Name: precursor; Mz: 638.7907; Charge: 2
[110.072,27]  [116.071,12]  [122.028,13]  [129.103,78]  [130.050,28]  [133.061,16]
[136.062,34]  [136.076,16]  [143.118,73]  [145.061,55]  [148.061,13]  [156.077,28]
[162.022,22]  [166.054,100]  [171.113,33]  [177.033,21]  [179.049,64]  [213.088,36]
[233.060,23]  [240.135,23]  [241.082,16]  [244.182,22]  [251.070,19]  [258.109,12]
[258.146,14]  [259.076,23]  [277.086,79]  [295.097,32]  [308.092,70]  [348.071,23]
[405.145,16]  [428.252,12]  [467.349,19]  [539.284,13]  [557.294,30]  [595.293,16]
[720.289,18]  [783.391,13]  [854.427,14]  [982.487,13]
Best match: GIEKEPEAQEM(ox)
Probability correct: 99%
Could also be: n/a
Mods: oxidation on M11 | Chemical formula: C52H85N13O22S | Theoretical neutral mass: 1275.5653 Da | Backbone bonds with an ion: 7 of 10 | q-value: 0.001 | From protein: Septin-9 (Septin9, Q80UG5) | Taxon: Mus musculus | Order taken from the database: G1-I2, E3-K4, P6-E7
Fragment matches: y1 (166.054) | y2 (295.097) | y6 (720.289) | b2 (171.113) | b4 (428.252) | b5 (557.294) | b7 (783.391) | b8 (854.427) | b9 (982.487) | y2-H2O (277.086) | y3-H2O (405.145) | b5-H2O (539.284) | a2 (143.118)

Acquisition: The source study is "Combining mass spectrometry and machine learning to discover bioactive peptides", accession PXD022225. The origin of the sample is Mus musculus. Sample conditions: material: liver; strain: C57BL/KS; genotype: Lepr db/+; health: lean control; time: age 15 weeks. Was there a digestion step? No, the peptides were measured without protease treatment. Fragmented by HCD.